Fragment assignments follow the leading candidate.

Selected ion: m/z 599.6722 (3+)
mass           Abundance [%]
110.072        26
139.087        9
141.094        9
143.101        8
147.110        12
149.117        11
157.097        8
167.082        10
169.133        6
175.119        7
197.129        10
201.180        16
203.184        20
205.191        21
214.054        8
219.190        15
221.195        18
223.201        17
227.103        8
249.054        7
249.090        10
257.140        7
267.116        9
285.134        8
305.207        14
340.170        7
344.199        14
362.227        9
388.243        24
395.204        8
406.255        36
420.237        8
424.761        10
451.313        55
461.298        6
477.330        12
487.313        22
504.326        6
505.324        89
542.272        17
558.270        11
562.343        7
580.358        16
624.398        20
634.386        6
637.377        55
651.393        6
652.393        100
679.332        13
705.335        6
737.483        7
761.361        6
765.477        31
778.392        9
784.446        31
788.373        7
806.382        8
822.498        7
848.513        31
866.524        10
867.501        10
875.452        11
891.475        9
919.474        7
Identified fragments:
ion	m/z
y1	451.31
y2	580.36
y3	637.38
y4	784.45
b1	406.26
b2	505.32
b3	652.39
b4	765.48
b5	866.52
y2-H2O	562.34
b2-H2O	487.31
b3-H2O	634.39
b5-H2O	848.51
a2	477.33
a3	624.40
a4	737.48
int(TM(ox))	249.09
Candidate: (itraq8)-TVFLTM(ox)FGEK(itraq8)
Estimated confidence: 0.99
Modified residues: an iTRAQ 8-plex tag on the N-terminus, oxidation on M6 and an iTRAQ 8-plex tag on K10; Formula: C69[13C]14H133N17[15N]2O22S; Mass error: -3.1 ppm; Share of listed intensity explained: 52%; Backbone bonds with an ion: 9 of 9; Neutral mass: 1795.995 Da; Cleavage: one end was not made by the enzyme; Residues whose order the peaks leave open: none

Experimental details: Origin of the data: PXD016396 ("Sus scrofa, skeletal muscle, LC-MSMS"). Species of origin: Sus scrofa domesticus. Sample details: run type: fraction series; strain: Duroc x Landrace x Large White crossbred; material: longissimus dorsi skeletal muscle; multiplexed diets: control (1.31% lysine), lysine deficiency (0.83% lysine), lysine rescue, pooled reference; fraction: 10. Peptides were generated by digestion with trypsin. Acquisition: HCD on Orbitrap Fusion.